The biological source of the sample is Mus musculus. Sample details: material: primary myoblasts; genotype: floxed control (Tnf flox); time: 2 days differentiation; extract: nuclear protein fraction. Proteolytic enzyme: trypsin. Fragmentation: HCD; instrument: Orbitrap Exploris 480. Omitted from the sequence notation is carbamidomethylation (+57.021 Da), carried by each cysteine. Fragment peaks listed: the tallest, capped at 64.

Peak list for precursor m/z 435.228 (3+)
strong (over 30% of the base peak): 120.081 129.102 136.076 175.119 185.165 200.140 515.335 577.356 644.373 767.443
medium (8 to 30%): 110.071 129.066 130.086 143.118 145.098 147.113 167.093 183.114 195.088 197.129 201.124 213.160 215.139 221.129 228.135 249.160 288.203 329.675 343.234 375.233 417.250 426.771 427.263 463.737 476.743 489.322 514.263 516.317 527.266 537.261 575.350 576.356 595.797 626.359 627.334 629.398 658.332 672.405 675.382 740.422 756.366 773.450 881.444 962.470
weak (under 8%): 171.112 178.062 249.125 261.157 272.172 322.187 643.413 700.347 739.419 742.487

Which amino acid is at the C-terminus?
Arginine (R)

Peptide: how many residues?
Residues: 11.

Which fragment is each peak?
y1 175.119; y3 375.233; y6 756.366; y8²⁺ 463.737; y9²⁺ 514.263; y10²⁺ 595.797; a2 249.160; immonium H 110.071; immonium Y 136.076

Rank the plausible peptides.
1. LYTGLEHDLSR - 0.98

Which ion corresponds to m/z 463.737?
It is y8²⁺ at m/z 463.737: the last 8 residues (GLEHDLSR), charge 2+.

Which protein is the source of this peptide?
Proteasome activator complex subunit 4 (Psme4, Q5SSW2), residues 851 to 861.

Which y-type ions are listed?
y1, y3, y6, y8, y9 and y10.

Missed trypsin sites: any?
Missed cleavages: none.